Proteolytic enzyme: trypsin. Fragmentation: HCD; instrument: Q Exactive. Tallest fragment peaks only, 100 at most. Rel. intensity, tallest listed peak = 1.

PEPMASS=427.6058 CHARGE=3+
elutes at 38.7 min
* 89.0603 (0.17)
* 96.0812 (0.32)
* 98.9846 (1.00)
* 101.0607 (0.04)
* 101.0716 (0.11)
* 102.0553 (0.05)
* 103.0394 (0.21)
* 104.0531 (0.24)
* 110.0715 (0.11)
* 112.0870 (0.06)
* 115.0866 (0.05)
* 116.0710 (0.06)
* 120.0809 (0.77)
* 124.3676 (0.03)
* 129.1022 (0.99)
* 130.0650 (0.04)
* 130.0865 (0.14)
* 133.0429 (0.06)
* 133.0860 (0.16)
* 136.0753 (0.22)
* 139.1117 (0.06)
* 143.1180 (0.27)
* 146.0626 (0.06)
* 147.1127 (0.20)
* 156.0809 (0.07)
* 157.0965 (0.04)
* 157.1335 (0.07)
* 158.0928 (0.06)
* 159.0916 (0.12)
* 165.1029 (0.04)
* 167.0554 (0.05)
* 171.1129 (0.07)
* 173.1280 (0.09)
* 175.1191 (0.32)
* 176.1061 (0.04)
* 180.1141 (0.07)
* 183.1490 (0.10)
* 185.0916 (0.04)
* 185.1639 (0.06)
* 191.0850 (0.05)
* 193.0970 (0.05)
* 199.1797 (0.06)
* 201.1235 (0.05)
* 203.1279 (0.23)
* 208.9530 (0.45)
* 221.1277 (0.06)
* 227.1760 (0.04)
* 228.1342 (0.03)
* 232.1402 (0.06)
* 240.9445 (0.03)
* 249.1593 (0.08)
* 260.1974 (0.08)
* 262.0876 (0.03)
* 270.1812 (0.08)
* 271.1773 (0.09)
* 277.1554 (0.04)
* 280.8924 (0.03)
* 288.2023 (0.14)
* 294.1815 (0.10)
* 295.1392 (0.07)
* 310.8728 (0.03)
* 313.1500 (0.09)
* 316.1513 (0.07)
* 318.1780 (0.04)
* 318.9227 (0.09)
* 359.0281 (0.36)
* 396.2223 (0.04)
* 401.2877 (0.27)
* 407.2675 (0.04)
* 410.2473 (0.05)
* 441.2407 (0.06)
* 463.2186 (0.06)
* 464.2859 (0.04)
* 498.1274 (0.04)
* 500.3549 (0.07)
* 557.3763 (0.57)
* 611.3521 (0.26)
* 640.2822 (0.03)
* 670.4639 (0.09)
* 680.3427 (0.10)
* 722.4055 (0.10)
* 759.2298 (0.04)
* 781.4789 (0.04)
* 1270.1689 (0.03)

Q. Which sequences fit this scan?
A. GLKPSQIGVILR
Estimated confidence: 0.99
Could also be: none found

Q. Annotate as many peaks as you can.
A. 101.07: Imm-Q, 112.09: Imm-R-17, 143.12: a2, 158.09: y1-17, 171.11: b2, 175.12: y1, 270.18: internal-IGV, 271.18: y2-17, 288.20: y2, 295.14: internal-PSQ-18, 313.15: internal-PSQ, 401.29: y3, 500.35: y4, 557.38: y5, 611.35: b6, 670.46: y6

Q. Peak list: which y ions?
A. y1, y2, y3, y4, y5 and y6.

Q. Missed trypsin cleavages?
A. There are none.